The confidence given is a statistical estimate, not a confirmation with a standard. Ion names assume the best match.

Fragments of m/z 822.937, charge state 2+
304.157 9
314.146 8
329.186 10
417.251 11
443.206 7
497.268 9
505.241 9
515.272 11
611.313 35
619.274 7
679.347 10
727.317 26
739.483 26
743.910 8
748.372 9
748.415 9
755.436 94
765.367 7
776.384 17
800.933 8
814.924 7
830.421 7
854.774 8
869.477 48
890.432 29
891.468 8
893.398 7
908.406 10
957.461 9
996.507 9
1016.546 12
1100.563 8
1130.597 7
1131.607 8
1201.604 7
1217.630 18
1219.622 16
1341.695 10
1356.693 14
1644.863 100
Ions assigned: 304.157 [y(2) +ER]; 417.251 [y(3) +I]; 755.436 [y(6) +PLQ]; 869.477 [y(7) +N]; 1016.546 [y(8) +F]; 1130.597 [y(9) +N]; 1217.630 [y(10) +S]; 743.910 [y(13)²⁺ +IGV]; 329.186 [b(3) +(+57.02)-TIG]; 515.272 [b(5) +VS]; 776.384 [b(7) +NF]; 890.432 [b(8) +N]; 1100.563 [b(10) +PL]; 1341.695 [b(12) +QI]; 1356.693 [y(12)-NH3]; 497.268 [b(5)-H2O]; 611.313 [b(6)-H2O]; 1644.863 [parent]; 1131.607 [y(9) isotope]
Proposed peptide: (+57.02)-TIGVSNFNPLQIER (favoured, 80%)
Precursor neutral mass: 1643.859 Da

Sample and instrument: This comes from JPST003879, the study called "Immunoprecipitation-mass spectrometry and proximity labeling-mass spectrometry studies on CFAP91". Organism of origin: Mus musculus. Digestion: trypsin.